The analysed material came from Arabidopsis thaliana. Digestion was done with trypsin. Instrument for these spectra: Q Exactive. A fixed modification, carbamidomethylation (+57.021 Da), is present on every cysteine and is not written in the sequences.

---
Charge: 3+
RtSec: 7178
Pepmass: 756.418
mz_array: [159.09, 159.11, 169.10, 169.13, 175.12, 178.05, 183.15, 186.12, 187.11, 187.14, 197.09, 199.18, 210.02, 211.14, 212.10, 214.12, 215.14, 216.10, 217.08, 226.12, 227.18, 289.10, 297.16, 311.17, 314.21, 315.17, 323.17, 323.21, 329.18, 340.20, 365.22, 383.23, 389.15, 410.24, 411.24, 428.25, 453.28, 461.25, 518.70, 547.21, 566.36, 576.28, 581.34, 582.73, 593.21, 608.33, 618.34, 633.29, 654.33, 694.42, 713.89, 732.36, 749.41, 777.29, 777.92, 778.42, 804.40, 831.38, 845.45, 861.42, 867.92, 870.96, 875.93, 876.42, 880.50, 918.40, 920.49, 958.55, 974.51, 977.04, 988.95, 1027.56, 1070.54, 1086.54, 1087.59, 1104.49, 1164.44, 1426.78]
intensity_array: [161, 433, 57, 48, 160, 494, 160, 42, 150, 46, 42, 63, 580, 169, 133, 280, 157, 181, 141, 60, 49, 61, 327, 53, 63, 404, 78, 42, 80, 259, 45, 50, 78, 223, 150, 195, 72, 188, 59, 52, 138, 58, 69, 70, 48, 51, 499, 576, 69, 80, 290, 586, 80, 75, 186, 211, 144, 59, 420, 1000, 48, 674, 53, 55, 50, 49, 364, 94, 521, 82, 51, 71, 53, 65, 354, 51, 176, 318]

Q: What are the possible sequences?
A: VNTLVWGAPNKLLGADGSWIR 99%

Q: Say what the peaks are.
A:
| m/z | ion |
|---|---|
| 159.09 | imm. W |
| 169.10 | internal AP |
| 175.12 | y1 |
| 186.12 | a2 |
| 187.14 | internal TL-CO |
| 197.09 | b2-NH3 |
| 199.18 | internal LL-CO |
| 212.10 | internal PN |
| 214.12 | b2 |
| 215.14 | internal TL |
| 216.10 | internal NT |
| 226.12 | internal GAP |
| 227.18 | internal LL |
| 297.16 | b3-H2O |
| 311.17 | internal NTL-H2O |
| 315.17 | b3 |
| 329.18 | internal NTL |
| 340.20 | internal PNK |
| 410.24 | b4-H2O |
| 411.24 | internal APNK |
| 428.25 | b4 |
| 453.28 | internal PNKL |
| 566.36 | internal PNKLL |
| 618.34 | y5 |
| 713.89 | y13(2+) |
| 749.41 | y14(2+) |
| 777.92 | y15(2+) |
| 778.42 | y15(2+) 13C |
| 804.40 | y7 |
| 845.45 | b17-NH3(2+) |
| 861.42 | y8 |
| 870.96 | y16(2+) |
| 920.49 | y17(2+) |
| 974.51 | y9 |
| 977.04 | y18(2+) |
| 1027.56 | y19(2+) |
| 1087.59 | y10 |
| 1426.78 | y13 |

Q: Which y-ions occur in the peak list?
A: y1, y5, y7, y8, y9, y10, y13, y14, y15, y16, y17, y18 and y19.

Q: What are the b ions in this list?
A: b2, b3 and b4.

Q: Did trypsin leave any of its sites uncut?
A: 1, C-terminal to K11.